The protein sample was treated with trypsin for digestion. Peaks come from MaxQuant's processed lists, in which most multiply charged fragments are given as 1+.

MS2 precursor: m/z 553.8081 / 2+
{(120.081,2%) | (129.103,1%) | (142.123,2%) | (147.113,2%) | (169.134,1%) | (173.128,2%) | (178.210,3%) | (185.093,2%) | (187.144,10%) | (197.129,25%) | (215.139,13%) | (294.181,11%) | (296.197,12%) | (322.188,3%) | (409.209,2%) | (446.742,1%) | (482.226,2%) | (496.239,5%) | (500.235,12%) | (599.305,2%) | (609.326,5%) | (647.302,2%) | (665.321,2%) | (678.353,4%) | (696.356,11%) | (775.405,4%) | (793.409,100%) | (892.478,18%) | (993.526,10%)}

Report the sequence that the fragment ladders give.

For the precursor at m/z 553.8081 in charge state 2+, the neutral mass is 1105.602 Da.

y-ion series, C-terminus onward, starting at 19.018 (water plus a proton):
y1 147.113: +128.095 = K
y2 294.181: +147.068 = F
y3 409.209: +115.028 = D
y4 496.239: +87.030 = S
y5 609.326: +113.087 = L/I
y6 696.356: +87.030 = S
y7 793.409: +97.053 = P
y8 892.478: +99.069 = V
y9 993.526: +101.048 = T
Gap from the last y ion to MH+: 113.08 = L/I

Peptide: ITVPSLSDFK | calculated mass: 1105.602 Da. Telling L from I takes more than these masses.

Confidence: 0.99
Matched peaks: imm. F (120.081); y1-H2O (129.103); y1 (147.113); internal PS (185.093); a2 (187.144); b2-H2O (197.129); b2 (215.139); y2 (294.181); b3-H2O (296.197); y3 (409.209); y8^2 (446.742); y4 (496.239); internal PSLSD (500.235); y5 (609.326); internal PSLSDF (647.302); y6 (696.356); y7-H2O (775.405); y7 (793.409); y8 (892.478); y9 (993.526)